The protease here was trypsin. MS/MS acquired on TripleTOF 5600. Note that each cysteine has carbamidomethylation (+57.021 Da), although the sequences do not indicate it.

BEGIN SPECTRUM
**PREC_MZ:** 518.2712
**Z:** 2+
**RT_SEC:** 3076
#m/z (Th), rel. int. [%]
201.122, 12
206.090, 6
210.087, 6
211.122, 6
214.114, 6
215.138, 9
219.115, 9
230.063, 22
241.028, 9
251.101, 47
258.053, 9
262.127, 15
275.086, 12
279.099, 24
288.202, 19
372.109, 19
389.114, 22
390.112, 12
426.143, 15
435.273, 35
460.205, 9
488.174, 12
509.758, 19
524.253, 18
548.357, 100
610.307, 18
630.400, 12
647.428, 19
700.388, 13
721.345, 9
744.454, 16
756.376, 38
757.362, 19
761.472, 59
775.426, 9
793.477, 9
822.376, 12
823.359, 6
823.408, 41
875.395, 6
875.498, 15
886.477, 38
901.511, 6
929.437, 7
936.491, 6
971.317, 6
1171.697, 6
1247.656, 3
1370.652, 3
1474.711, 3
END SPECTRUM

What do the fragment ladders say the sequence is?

The precursor ion (m/z 518.2712, charge 2+) has a neutral mass of 1034.528 Da.

y-ion series, C-terminus onward, starting at 19.018 (water plus a proton):
y2 288.202: +269.184 = maybe L/I + R; order not shown
y3 435.273: +147.071 = F
y4 548.357: +113.084 = L/I
y5 647.428: +99.071 = V
y6 761.472: +114.044 = N
y7 875.498: +114.026 = N
Subtracting the last y ion from MH+: 160.04 = C(+57.02)

The steps fix CNNVLF[269.184 Da], where a mass stands for residues that they leave open. Leu and Ile weigh the same, so both are written L.

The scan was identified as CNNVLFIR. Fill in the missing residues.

Gap 269.184 -> IR (269.185)
Whole peptide: calculated 1034.533 Da, measured 1034.528.

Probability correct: 99%
Annotated peaks: 288.202 y2 +IR, 435.273 y3 +F, 548.357 y4 +L, 647.428 y5 +V, 761.472 y6 +N, 875.498 y7 +N, 630.400 y5-17, 744.454 y6-17, 258.053 b2-17, 509.758 parent-17^2